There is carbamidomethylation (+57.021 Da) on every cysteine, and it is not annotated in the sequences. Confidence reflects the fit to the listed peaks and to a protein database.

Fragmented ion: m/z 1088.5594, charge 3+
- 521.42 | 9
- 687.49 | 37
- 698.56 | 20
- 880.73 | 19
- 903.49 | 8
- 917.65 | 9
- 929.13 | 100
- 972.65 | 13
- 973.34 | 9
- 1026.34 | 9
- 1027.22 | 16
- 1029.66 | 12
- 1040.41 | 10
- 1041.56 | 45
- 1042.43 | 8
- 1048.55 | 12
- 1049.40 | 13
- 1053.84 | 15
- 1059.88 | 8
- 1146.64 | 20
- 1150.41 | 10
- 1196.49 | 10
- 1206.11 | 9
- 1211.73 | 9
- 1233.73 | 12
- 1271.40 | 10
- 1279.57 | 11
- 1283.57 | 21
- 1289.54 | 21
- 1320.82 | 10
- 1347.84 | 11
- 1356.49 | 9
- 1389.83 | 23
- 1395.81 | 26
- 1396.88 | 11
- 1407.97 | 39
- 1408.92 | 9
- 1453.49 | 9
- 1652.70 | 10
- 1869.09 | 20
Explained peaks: y7 687.49, y11 1041.56, y11^2 521.42, y13 +GL 1211.73, y15 +PS 1395.81, y15^2 698.56, y19^2 880.73, y20^2 +P 929.13, y21^2 +S 972.65, y23^2 +SS 1059.88, y29^2 1347.84, b11 1146.64, b12 +S 1233.73, b13 +S 1320.82, b14 +S 1407.97, b19 1869.09, b21^2 +PS 1027.22, b27^2 1289.54, b31^2 1453.49, b14-18 1389.83, y11 iso1 1042.43, y15 iso1 1396.88, b14 iso1 1408.92
Proposed peptide: (fo)-LNNLSPASHLASSSPPPGLPSGLPSGLPSGSPSR
Assignment confidence: 25%
Could also be: LNNLS(fo)PASHLASSSPPPGLPSGLPSGLPSGSPSR 5%
The fragments leave the site open.

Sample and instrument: Species in the dataset: Mus musculus and Rattus norvegicus. Brain or neuron membrane fractions solubilized in CL-91, affinity-purified, run briefly on SDS-PAGE, lanes cut in two sections, in-gel trypsin digest; nanoLC C18, acetic acid/acetonitrile gradient, Orbitrap Elite (CID top10) or Q Exactive HF-X (HCD top25), positive mode. The sample: material: brain membrane fraction; treatment: affinity purification with anti-RTN4R; method: Orbitrap Elite, CID top10. enzyme=trypsin. Fragment masses are of low resolution, good to about 0.5 m/z.